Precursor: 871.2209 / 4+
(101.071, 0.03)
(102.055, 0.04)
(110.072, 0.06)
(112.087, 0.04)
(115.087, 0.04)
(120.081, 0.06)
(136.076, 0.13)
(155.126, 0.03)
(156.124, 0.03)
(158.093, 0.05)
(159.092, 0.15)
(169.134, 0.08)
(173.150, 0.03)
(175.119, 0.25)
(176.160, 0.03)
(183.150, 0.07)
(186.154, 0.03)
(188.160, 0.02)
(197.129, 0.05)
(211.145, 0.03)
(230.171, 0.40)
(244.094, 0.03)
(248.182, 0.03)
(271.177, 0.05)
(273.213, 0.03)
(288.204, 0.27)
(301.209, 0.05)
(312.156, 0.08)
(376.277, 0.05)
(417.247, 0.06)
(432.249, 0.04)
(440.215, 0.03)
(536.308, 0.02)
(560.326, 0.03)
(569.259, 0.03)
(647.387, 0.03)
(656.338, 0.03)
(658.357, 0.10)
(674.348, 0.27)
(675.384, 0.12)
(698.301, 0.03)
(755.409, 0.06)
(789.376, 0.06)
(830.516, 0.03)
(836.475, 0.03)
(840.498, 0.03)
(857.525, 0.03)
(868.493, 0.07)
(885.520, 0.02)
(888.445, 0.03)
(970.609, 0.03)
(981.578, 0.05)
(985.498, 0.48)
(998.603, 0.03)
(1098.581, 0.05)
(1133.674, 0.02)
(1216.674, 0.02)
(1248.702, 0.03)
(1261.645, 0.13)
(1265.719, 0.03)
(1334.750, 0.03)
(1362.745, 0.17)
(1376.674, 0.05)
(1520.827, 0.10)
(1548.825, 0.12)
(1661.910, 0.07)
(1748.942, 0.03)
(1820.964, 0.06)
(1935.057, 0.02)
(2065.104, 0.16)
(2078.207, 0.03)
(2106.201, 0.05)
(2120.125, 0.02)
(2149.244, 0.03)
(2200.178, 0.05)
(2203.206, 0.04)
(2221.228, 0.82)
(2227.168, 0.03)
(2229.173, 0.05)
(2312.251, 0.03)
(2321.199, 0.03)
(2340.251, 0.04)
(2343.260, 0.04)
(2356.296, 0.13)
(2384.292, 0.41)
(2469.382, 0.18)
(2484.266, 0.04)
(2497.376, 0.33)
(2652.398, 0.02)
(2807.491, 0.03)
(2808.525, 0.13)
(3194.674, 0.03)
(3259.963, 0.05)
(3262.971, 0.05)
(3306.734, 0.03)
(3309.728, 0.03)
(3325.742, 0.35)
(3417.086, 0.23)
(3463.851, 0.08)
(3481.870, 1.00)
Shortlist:
1. [TMT6plex]-AMSRPILYSNWLSK[TMT6plex]DYIPVDQEELR: confident, 99%
Mods: a TMT 6/10/11-plex tag on the N-terminus and a TMT 6/10/11-plex tag on K14
Chemical formula: C152[13C]8H251N37[15N]2O45S
Share of listed intensity explained: 80%
Source protein: Cytoplasmic dynein 1 heavy chain 1 (DYNC1H1, Q14204)
Protein positions: 2866-2890
Organism: Homo sapiens
Precursor neutral mass: 3480.854 Da
Residues the ladder does not order: S3-R4, P5-I6, Q21-E22
Explained peaks:
y1 +R	175.12
y2 +L	288.20
y3 +E	417.25
y5 +QE	674.35
y6 +D	789.38
y7 +V	888.45
y8 +P	985.50
y9 +I	1098.58
y10 +Y	1261.65
y11 +D	1376.67
y13 +SK[TMT6plex]	1820.96
y15 +WL	2120.13
y17 +SN	2321.20
y18 +Y	2484.27
y21 +PIL	2807.49
b1 +[TMT6plex]-A	301.21
b2 +M	432.25
b4 +SR	675.38
b6 +PI	885.52
b7 +L	998.60
b9 +YS	1248.70
b10 +N	1362.75
b11 +W	1548.83
b12 +L	1661.91
b13 +S	1748.94
b14 +K[TMT6plex]	2106.20
b15 +D	2221.23
b16 +Y	2384.29
b17 +I	2497.38
b20 +PVD	2808.53
b23 +QEE	3194.67
y1-NH3	158.09
y2-NH3	271.18
y5-H2O	656.34
b4-NH3	658.36
b5-NH3	755.41
b6-NH3	868.49
b7-NH3	981.58
b15-H2O	2203.21
a1	273.21
a4	647.39
a6	857.53
a7	970.61
a10	1334.75
a11	1520.83
a14	2078.21
a16	2356.30
a17	2469.38
prec	3481.87
int. PV-CO	169.13
int. PI-CO	183.15
int. PV	197.13
int. PI	211.15
int. DQ	244.09
int. PVD	312.16
int. PVDQ	440.22
int. SK[TMT6plex]D	560.33
int. PVDQE	569.26
int. PVDQEE	698.30
imm(Q)	101.07
imm(E)	102.06
imm(R-NH3)	112.09
imm(Y)	136.08
imm(W)	159.09
cleaved tag	230.17

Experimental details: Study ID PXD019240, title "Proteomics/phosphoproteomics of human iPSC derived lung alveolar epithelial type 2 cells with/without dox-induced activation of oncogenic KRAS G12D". Organism of origin: Homo sapiens. Digested with trypsin. The data come from Q Exactive HF-X. Peaks come from MaxQuant's processed lists, in which most multiply charged fragments are given as 1+.